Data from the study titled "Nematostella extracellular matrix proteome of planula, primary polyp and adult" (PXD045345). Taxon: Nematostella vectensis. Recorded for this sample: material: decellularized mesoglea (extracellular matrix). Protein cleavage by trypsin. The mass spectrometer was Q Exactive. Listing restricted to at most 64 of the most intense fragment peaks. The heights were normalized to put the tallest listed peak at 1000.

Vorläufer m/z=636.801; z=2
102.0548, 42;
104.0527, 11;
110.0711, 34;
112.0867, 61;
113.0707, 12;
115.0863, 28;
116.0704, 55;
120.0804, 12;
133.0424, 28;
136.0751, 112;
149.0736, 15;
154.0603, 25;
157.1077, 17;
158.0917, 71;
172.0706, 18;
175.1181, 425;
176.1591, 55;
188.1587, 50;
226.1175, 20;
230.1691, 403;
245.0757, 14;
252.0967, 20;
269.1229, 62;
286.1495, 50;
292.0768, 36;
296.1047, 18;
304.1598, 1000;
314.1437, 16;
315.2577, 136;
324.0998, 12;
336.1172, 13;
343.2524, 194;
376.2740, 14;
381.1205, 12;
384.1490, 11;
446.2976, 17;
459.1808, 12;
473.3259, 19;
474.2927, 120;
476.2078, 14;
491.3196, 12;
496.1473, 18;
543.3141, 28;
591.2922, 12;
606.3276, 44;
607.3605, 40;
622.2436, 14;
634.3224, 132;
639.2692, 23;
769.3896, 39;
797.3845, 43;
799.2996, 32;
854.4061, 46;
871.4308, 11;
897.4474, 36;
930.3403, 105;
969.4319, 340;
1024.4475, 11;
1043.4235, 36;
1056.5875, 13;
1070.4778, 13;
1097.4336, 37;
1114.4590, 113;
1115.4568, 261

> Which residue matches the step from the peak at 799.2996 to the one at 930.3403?
Gap: 131.0407 | Match: methionine (M) | Residue mass: 131.0405

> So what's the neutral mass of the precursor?
From (m/z − 1.00728) × 2 we get 1271.587 Da.

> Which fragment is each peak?
* 175.1181 = y1 +R
* 304.1598 = y2 +E
* 476.2078 = y4 +GD
* 639.2692 = y5 +Y
* 799.2996 = y6 +C[+57.0215]
* 930.3403 = y7 +M
* 343.2524 = b1 +[+229.1629]-I
* 474.2927 = b2 +M
* 634.3224 = b3 +C[+57.0215]
* 797.3845 = b4 +Y
* 854.4061 = b5 +G
* 969.4319 = b6 +D
* 157.1077 = y1-H2O
* 158.0917 = y1-NH3
* 286.1495 = y2-H2O
* 459.1808 = y4-NH3
* 622.2436 = y5-NH3
* 315.2577 = a1
* 446.2976 = a2
* 606.3276 = a3
* 769.3896 = a4
* 245.0757 = int(DE)
* 292.0768 = int(MC[+57.0215])
* 296.1047 = int(C[+57.0215]Y-CO)
* 324.0998 = int(C[+57.0215]Y)
* 336.1172 = int(YGD)
* 381.1205 = int(C[+57.0215]YG)
* 496.1473 = int(C[+57.0215]YGD)
* 102.0548 = immonium E
* 104.0527 = immonium M
* 112.0867 = immonium R-NH3
* 133.0424 = immonium C(cam)
* 136.0751 = immonium Y
* 230.1691 = whole tag

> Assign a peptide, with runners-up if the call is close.
[+229.1629]-IMC[+57.0215]YGDER (prob. 99%)

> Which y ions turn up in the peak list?
y1, y2, y4, y5, y6 and y7.

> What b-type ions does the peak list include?
b1, b2, b3, b4, b5 and b6.

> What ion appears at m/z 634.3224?
Assignment for m/z 634.3224: b3, i.e. the first 3 residues (IMC), charge 1+.